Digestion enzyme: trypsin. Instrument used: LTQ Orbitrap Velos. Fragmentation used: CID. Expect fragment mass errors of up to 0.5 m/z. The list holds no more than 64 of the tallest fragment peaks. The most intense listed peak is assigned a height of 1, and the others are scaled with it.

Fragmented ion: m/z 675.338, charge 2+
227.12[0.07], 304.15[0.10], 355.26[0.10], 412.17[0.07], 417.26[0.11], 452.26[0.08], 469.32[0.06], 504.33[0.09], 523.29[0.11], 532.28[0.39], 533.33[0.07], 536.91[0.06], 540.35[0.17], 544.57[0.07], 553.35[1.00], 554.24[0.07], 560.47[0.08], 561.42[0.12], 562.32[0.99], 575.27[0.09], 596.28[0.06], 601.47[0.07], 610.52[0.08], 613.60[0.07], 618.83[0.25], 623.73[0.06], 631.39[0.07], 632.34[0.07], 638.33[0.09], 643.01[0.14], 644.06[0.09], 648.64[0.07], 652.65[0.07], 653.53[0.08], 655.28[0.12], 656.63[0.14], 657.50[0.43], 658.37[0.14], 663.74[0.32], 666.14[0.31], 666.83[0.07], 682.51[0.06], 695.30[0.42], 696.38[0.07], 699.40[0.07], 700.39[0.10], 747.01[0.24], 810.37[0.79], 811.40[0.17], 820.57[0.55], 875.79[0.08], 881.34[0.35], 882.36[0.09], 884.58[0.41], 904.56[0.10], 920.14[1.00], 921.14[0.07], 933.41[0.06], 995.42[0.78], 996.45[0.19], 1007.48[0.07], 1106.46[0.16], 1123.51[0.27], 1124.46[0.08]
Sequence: LLQNADYDLER
ID confidence: 50%
Close rivals: LLQNADYDIER (50%)
Neutral mass: 1348.661 Da
Peak annotations (best match): 304.15 [y2]; 417.26 [y3]; 532.28 [y4]; 695.30 [y5]; 810.37 [y6]; 881.34 [y7]; 995.42 [y8]; 1123.51 [y9]; 562.32 [y9++]; 618.83 [y10++]; 227.12 [b2]; 355.26 [b3]; 469.32 [b4]; 540.35 [b5]; 655.28 [b6]; 933.41 [b8]; 1106.46 [y9-NH3]; 452.26 [b4-NH3]; 523.29 [b5-NH3]; 638.33 [b6-NH3]; 666.14 [precursor-H2O++]; 533.33 [y4 M+1]; 696.38 [y5 M+1]; 811.40 [y6 M+1]; 882.36 [y7 M+1]; 996.45 [y8 M+1]; 1124.46 [y9 M+1]